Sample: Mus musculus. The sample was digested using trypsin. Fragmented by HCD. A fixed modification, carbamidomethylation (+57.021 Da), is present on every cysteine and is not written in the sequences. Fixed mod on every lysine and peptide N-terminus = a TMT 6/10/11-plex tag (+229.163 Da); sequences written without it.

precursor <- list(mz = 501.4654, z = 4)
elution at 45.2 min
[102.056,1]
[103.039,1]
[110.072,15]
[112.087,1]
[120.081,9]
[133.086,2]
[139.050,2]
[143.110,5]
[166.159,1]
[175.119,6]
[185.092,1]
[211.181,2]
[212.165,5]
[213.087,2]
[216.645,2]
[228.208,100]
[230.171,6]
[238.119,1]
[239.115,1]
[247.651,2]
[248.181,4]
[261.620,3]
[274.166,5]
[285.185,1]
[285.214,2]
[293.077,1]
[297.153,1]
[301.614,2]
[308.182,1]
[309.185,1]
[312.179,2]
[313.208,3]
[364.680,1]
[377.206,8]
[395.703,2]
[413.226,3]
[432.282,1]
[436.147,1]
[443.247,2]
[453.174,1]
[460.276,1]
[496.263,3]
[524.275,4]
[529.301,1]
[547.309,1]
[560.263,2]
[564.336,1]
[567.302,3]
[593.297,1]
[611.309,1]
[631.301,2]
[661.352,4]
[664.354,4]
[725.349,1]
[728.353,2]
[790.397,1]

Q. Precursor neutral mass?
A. 2001.832 Da, calculated as (m/z − 1.00728) × 4.

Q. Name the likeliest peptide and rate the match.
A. M[+15.9949]FSNPDNGS[+79.9663]PAM[+15.9949]THR (almost certain)

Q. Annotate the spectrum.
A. imm. H (110.072), imm. F (120.081), b1 (377.206), y1 (175.119), tag ion (230.171), b2 (524.275), b4-CH4SO (661.352), y6-CH4SO (664.354), y4-CH4SO (496.263), y3 (413.226), y5-CH4SO (567.302), y2 (312.179), y6 (728.353), y4 (560.263), y5 (631.301), b2-CH4SO (460.276), b4 (725.349), b3-CH4SO (547.309), y6++ (364.680), b3 (611.309), imm. R-NH3 (112.087), b3-H2O (593.297)

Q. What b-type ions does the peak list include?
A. b1, b2, b3 and b4.

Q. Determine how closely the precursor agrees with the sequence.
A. Compared with the calculated m/z (501.4642), the error amounts to +2.4 ppm.